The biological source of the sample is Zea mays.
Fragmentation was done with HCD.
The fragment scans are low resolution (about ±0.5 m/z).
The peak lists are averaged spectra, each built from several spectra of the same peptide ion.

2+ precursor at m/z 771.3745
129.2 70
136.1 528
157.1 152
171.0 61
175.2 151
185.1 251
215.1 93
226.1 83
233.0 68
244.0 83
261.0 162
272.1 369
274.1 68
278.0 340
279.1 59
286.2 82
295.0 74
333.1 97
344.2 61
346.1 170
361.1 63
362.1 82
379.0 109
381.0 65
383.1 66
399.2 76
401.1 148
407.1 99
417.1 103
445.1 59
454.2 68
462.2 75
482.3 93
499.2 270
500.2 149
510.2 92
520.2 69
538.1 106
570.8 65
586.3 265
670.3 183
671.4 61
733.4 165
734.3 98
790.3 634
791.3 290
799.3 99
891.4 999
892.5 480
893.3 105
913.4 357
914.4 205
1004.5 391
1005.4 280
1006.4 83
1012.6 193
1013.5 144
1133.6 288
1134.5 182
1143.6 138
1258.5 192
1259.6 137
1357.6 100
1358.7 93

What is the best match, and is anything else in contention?
1. GGYMEITGFSPQVR | 99%

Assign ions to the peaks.
136.1 immonium Y, 157.1 y1-H2O, 175.2 y1, 274.1 y2, 278.0 b3, 381.0 a4, 482.3 y4-NH3, 499.2 y4, 510.2 a5, 520.2 b5-H2O, 538.1 b5, 586.3 y5, 733.4 y6, 790.3 y7, 891.4 y8, 892.5 y8 M+1, 1004.5 y9, 1005.4 y9 M+1, 1133.6 y10, 1134.5 y10 M+1

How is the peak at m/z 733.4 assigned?
The signal at m/z 733.4 corresponds to y6, namely the last 6 residues (FSPQVR), charge 1+.

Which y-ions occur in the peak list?
y1, y2, y4, y5, y6, y7, y8, y9 and y10.